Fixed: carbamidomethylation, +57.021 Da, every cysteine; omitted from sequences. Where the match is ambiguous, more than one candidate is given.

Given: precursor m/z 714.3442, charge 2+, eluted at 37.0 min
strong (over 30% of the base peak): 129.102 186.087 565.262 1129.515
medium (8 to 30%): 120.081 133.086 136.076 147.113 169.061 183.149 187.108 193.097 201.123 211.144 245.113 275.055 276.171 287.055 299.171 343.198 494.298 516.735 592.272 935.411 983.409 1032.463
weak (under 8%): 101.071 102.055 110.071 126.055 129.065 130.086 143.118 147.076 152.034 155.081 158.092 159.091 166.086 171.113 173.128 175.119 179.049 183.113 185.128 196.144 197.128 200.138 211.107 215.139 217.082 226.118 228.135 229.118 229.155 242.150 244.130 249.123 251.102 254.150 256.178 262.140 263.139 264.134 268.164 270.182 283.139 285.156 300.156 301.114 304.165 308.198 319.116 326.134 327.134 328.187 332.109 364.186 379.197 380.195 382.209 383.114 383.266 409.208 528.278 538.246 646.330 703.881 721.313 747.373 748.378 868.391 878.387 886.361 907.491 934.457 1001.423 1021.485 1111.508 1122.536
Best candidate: GQLPPGPQDEFDK (prob. 0.99)
Molecular formula: C63H94N16O22 | Monoisotopic mass: 1426.6729 Da | Precursor mass error: +0.7 ppm | Matched intensity: 56% | Backbone bonds with an ion: 9 of 12 | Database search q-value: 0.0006 | Precursor neutral mass: 1426.674 Da | Order not shown by the fragments: G1-Q2, P7-D9
Peak annotations: imm Q 101.071, imm E 102.055, imm F 120.081, y1-H2O 129.102, y1-NH3 130.086, y1 147.113, int. PG 155.081, a2 158.092, b2-NH3 169.061, int. LP-CO 183.149, b2 186.087, int. LP 211.144, int. PQ 226.118, int. QL 242.150, y2-H2O 244.130, y2-NH3 245.113, y2 262.140, int. GPQ 283.139, b3 299.171, int. LPP 308.198, b4-NH3 379.197, int. PGPQ 380.195, y3 409.208, y9^2+ 516.735, y4 538.246, y10^2+ 565.262, int. PPGPQD 592.272, y7 878.387, y8 935.411, y9 1032.463, y10-H2O 1111.508, y10 1129.515

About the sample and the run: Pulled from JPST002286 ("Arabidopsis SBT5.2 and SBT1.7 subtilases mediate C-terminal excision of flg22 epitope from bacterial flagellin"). Experimental condition: organism: Arabidopsis thaliana; strain: Columbia; material: leaf apoplastic fluid; genotype: wild type; extract: Lys-C/trypsin digest. Peptides were produced with trypsin as the protease. The measurements used Q Exactive as the mass spectrometer and HCD for fragmentation.